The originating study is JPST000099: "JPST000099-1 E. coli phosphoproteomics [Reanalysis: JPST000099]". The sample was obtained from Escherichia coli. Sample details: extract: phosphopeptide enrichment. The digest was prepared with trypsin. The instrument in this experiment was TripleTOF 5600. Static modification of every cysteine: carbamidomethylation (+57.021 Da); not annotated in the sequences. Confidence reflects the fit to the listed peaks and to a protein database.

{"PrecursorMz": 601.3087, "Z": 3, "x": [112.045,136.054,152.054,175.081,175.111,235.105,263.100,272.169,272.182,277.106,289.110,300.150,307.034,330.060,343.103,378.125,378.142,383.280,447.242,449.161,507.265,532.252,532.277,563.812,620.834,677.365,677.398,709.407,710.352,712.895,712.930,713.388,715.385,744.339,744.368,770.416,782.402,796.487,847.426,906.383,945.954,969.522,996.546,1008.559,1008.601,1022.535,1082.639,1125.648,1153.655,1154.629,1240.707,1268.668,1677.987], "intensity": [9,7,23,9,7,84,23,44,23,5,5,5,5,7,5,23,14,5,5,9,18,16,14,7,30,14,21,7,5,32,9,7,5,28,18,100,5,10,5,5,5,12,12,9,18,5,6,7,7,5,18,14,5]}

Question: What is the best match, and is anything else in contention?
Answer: DFDALNILRPDMEPR
Estimated confidence: high
Lower-ranked matches: nothing close

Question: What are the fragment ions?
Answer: 235.105 [a2], 263.100 [b2], 272.169 [y2], 378.125 [b3], 449.161 [b4], 507.265 [y8++], 532.252 [y4], 563.812 [y9++], 620.834 [y10++], 677.365 [y11++], 712.895 [y12++], 744.339 [y6], 770.416 [y13++]

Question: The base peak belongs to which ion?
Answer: m/z: 770.416 | Ion: y13++ | Description: the last 13 residues (DALNILRPDMEPR), charge 2+